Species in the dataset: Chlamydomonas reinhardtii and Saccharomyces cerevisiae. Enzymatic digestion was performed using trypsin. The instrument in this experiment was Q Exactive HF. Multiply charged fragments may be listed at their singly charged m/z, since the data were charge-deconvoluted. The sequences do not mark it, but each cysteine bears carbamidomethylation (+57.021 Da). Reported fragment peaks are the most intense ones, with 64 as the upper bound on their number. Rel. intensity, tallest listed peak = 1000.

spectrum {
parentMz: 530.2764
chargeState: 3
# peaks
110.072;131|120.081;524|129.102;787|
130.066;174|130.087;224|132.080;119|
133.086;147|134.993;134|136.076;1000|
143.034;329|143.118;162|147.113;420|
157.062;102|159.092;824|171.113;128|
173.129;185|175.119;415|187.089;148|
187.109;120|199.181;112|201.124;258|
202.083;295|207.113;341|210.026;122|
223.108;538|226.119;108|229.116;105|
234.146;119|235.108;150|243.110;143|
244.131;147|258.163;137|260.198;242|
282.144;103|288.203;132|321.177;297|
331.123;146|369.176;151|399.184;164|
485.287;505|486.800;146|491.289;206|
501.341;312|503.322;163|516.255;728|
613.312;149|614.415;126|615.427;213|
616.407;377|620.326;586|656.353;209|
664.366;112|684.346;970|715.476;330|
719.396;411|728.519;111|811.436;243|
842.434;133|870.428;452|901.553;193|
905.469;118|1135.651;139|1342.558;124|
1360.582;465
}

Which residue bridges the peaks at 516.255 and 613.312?
For a gap of 97.057, the match is proline (P), with residue mass 97.053.

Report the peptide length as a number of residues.
14 residues.

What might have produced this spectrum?
FRPDPAWVEAVSSK (high)

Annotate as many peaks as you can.
147.113 = y1, 234.146 = y2, 321.177 = y3, 491.289 = y5, 620.326 = y6, 719.396 = y7, 905.469 = y8, 516.255 = b4, 613.312 = b5, 684.346 = b6, 870.428 = b7, 129.102 = y1-18, 130.087 = y1-17, 656.353 = a6, 842.434 = a7, 120.081 = imm. F, 159.092 = imm. W

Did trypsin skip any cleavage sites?
No missed cleavages.